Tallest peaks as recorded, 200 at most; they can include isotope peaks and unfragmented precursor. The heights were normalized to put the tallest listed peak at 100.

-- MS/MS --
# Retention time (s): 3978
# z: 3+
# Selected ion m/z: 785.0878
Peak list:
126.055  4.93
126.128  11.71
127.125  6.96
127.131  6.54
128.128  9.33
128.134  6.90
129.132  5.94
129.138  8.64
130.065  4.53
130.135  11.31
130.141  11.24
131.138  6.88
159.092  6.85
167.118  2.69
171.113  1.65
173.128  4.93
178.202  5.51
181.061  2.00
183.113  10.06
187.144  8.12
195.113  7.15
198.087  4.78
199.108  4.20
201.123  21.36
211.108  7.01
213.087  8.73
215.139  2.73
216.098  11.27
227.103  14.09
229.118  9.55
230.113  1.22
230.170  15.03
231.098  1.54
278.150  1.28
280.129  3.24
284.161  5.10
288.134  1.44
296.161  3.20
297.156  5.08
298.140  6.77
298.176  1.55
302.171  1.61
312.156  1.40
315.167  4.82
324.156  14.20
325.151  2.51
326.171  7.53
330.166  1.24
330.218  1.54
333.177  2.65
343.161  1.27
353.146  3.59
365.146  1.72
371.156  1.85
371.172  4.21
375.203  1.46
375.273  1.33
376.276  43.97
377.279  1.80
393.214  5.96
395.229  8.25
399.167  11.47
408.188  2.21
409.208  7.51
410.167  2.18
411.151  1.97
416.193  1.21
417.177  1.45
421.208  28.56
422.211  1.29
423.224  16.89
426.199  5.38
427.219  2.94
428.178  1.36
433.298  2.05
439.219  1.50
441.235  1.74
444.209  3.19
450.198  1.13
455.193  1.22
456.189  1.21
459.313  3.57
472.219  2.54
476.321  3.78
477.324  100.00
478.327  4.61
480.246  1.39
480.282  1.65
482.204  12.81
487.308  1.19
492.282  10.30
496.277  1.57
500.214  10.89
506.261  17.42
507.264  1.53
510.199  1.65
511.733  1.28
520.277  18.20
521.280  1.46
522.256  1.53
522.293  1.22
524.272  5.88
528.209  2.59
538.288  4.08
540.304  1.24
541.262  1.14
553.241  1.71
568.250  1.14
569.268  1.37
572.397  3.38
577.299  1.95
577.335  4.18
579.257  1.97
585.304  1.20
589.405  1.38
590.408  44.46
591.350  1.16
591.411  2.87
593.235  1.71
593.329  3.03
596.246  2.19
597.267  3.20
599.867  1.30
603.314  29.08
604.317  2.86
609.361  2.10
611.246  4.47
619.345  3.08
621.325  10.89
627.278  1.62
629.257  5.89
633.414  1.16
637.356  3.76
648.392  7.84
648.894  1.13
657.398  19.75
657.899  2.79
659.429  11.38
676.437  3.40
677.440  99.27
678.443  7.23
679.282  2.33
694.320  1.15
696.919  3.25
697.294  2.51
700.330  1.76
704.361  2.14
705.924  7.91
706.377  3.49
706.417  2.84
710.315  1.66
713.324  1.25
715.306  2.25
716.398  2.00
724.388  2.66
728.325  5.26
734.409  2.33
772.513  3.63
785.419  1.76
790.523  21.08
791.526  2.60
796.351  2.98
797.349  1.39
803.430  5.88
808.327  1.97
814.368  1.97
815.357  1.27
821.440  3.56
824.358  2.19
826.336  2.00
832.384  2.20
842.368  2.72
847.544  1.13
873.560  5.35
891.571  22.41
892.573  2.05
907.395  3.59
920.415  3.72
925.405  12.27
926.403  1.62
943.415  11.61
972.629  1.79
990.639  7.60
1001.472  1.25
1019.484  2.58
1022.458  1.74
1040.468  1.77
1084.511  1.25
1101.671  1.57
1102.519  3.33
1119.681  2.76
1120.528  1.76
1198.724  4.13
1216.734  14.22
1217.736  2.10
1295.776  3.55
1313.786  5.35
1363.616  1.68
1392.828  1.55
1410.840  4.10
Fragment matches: 376.276 y(1)+, 477.324 y(2)+, 590.408 y(3)+, 677.440 y(4)+, 790.523 y(5)+, 891.571 y(6)+, 990.639 y(7)+, 1119.681 y(8)+, 1216.734 y(9)+, 1313.786 y(10)+, 657.398 y(10)++, 1410.840 y(11)+, 705.924 y(11)++, 229.118 b(2)+, 444.209 b(4)+, 541.262 b(5)+, 842.368 b(7)+, 943.415 b(8)+, 1040.468 b(9)+, 1363.616 b(12)+, 459.313 y(2)-H2O+, 572.397 y(3)-H2O+, 659.429 y(4)-H2O+, 330.218 y(4)-H2O++, 772.513 y(5)-H2O+, 873.560 y(6)-H2O+, 972.629 y(7)-H2O+, 487.308 y(7)-NH3++, 1101.671 y(8)-H2O+, 1198.724 y(9)-H2O+, 599.867 y(9)-H2O++, 1295.776 y(10)-H2O+, 648.392 y(10)-H2O++, 1392.828 y(11)-H2O+, 696.919 y(11)-H2O++, 211.108 b(2)-H2O+, 298.140 b(3)-H2O+, 426.199 b(4)-H2O+, 824.358 b(7)-H2O+, 925.405 b(8)-H2O+, 1022.458 b(9)-H2O+, 201.123 a(2)+, 814.368 a(7)+, 167.118 int PP-CO, 171.113 int TP-CO, 187.144 int TL-CO, 195.113 int PP, 198.087 int SQ-H2O, 199.108 int TP, 213.087 int PD, 215.139 int TL, 216.098 int SQ, 227.103 int PE, 278.150 int TPP-H2O, 284.161 int TLS-H2O, 288.134 int WT, 296.161 int TPP, 297.156 int VSQ-H2O, 302.171 int TLS, 312.156 int EVT-H2O, 315.167 int VSQ, 324.156 int PPE, 326.171 int PEV, 330.166 int EVT, 393.214 int TPPP, 399.167 int PDW, 421.208 int PPPE, 423.224 int PPEV, 427.219 int PEVT, 428.178 int SQPD, 500.214 int PDWT, 520.277 int PPPEV, 524.272 int PPEVT, 540.304 int PEVTL, 597.267 int PDWTP, 621.325 int PPPEVT, 637.356 int PPEVTL, 694.320 int PDWTPP, 159.092 W immonium, 230.170 tag ion, 126.128 tag reporter, 127.125 tag reporter, 127.131 tag reporter, 128.128 tag reporter, 128.134 tag reporter, 129.132 tag reporter, 129.138 tag reporter, 130.135 tag reporter, 130.141 tag reporter, 131.138 tag reporter, 377.279 y(1)+ isotope, 422.211 int PPPE isotope, 478.327 y(2)+ isotope, 521.280 int PPPEV isotope, 591.411 y(3)+ isotope, 648.894 y(10)-H2O++ isotope, 657.899 y(10)++ isotope, 678.443 y(4)+ isotope, 791.526 y(5)+ isotope, 892.573 y(6)+ isotope, 926.403 b(8)-H2O+ isotope, 1217.736 y(9)+ isotope
Hits:
- EVSQPDWTPPPEVTLSLTK[+229.1629] (confidence 99%)
Modifications: a TMT 6/10/11-plex tag on K19; Calculated mass: 2352.2416 Da; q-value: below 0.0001; From protein: Protein disulfide-isomerase A4 (Pdia4, P08003); Organism: Mus musculus

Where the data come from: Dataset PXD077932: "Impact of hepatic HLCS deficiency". The analysed material came from Mus musculus. Experimental condition: run type: fraction series; material: liver; genotype: Hlcs floxed; time: 24 h fasted; tmt mix: eGFP-injected control and iCre-injected Hlcs liver knockout; fraction: 14. For digestion, trypsin was used. Recorded with HCD fragmentation (instrument: Orbitrap Fusion Lumos).